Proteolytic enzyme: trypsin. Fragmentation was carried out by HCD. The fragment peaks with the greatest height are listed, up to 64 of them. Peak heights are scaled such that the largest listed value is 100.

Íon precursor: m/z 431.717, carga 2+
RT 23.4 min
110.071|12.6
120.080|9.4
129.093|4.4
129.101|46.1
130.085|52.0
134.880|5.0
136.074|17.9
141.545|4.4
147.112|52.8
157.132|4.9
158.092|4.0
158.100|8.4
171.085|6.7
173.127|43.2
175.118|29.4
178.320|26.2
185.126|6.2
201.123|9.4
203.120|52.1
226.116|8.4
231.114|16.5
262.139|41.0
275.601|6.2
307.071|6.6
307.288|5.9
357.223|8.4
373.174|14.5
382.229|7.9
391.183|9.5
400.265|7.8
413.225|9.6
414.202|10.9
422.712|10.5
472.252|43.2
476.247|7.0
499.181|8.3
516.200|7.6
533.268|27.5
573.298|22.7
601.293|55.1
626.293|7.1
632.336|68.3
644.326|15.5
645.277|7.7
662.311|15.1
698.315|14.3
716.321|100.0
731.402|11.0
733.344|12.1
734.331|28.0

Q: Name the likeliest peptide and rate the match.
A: SIRDEDK (high, 95%)

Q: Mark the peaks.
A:
129.101	y1-H2O
130.085	y1-NH3
147.112	y1
173.127	a2
201.123	b2
262.139	y2
357.223	b3
373.174	y3-H2O
391.183	y3
422.712	precursor-H2O++
472.252	b4
516.200	internal-RDED
573.298	a5
601.293	b5
645.277	y5-NH3
662.311	y5
698.315	b6-H2O
716.321	b6

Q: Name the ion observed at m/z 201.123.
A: m/z 201.123, ion b2, the first 2 residues (SI), charge 1+.